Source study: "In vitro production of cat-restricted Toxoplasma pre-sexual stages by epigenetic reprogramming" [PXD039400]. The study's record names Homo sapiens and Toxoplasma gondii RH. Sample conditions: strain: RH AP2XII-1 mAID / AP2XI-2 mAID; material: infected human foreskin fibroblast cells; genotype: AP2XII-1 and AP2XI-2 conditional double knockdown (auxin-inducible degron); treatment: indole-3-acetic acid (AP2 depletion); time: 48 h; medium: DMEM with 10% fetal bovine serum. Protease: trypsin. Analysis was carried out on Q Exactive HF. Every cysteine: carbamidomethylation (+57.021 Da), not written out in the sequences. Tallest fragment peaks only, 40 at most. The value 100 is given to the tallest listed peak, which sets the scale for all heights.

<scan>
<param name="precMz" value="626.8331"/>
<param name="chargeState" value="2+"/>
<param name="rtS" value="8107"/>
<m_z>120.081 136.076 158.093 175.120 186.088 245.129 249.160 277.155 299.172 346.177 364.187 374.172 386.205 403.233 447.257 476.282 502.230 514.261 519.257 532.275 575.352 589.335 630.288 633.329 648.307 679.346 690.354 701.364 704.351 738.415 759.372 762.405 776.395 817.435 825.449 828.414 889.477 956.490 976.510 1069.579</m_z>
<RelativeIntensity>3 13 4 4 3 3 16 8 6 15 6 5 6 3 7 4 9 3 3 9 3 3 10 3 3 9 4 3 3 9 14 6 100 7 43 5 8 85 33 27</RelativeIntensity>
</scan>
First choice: YLSLPFEQQK (confident)
PTMs: none
Molecular formula: C59H89N13O17
Precursor error: +1.4 ppm
Backbone bonds with an ion: 6 of 9
From protein: ER membrane protein complex subunit 1 (BN1205_043540, B9QF45)
Organism: Toxoplasma gondii
Order not shown by the fragments: Y1-L2, Q8-K10
Annotation: 120.081 (F immonium); 136.076 (Y immonium); 245.129 (internal-PF); 249.160 (a2); 277.155 (b2); 346.177 (b3-H2O); 364.187 (b3); 374.172 (internal-PFE); 386.205 (y3-NH3); 403.233 (y3); 502.230 (internal-PFEQ); 514.261 (y4-H2O); 532.275 (y4); 630.288 (internal-PFEQQ); 679.346 (y5); 759.372 (y6-NH3); 776.395 (y6); 889.477 (y7); 976.510 (y8)
Probably mixed in: NAIMSYVLTSR, charge 2, m/z 627.83; its peaks: 175.120 (y1); 186.088 (b2); 299.172 (b3); 476.282 (y4); 575.352 (y5); 738.415 (y6); 825.449 (y7); 956.490 (y8); 1069.579 (y9)